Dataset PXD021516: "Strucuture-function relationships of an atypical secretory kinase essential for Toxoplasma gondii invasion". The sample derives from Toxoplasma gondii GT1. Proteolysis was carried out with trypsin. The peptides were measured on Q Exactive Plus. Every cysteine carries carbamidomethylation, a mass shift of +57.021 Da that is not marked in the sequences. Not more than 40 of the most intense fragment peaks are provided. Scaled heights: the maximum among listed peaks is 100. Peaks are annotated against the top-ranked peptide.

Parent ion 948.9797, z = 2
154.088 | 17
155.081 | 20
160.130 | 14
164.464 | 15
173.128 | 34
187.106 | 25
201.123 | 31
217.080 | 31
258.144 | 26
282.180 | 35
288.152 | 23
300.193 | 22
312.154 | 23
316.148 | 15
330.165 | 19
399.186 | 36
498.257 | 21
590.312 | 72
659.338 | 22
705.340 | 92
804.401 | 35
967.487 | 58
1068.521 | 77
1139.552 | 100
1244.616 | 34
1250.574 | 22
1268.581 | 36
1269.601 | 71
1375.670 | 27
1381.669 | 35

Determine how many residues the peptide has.
17 residues in total.

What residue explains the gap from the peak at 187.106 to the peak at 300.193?
The spacing of 113.087 matches leucine or isoleucine (L/I), whose residue mass is 113.084.

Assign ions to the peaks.
590.312: y5
705.340: y6 +D
804.401: y7 +V
967.487: y8 +Y
1068.521: y9 +T
1139.552: y10 +A
1268.581: y11 +E
1381.669: y12 +L
187.106: b2 +VS
300.193: b3 +L
258.144: y2-NH3
1250.574: y11-H2O
282.180: b3-H2O
498.257: b5-H2O
173.128: SL-CO internal
201.123: SL internal
217.080: SE internal
288.152: SLS internal
312.154: LSE-H2O internal
316.148: DSL internal
330.165: LSE internal

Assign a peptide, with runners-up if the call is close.
1. VSLSELEATYVDSLDQK (99%)

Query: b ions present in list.
b2 and b3.

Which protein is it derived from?
Calcium-binding protein TgpCaBP (TGRH88_074190, A0A7J6K452), residues 133 to 149.

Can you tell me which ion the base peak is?
Ion: y10. m/z: 1139.552. Corresponds to the last 10 residues (ATYVDSLDQK), charge 1+.